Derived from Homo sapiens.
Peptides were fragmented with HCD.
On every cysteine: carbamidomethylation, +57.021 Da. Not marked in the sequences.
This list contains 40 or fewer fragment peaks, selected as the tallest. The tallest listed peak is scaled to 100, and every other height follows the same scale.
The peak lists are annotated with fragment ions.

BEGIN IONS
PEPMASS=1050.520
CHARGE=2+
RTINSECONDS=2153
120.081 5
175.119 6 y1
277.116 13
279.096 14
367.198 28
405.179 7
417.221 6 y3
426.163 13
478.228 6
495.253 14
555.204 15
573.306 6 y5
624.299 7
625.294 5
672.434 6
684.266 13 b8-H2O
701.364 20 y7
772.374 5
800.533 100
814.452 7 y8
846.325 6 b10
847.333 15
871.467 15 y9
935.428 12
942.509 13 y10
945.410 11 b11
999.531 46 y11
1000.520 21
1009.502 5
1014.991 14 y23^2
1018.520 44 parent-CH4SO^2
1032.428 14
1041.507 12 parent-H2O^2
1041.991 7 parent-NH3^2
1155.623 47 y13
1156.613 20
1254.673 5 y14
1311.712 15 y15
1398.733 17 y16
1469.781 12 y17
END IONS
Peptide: APGGNSM[Oxidation]ASGVGVGAGLGAGVNQR
Match probability: 0.99
Share of listed intensity explained: 50% | Protein match: Transcription factor SOX-2 (SOX2, P48431) | Position in protein: 133-156 | Taxon: Homo sapiens | Measured neutral mass: 2099.025 Da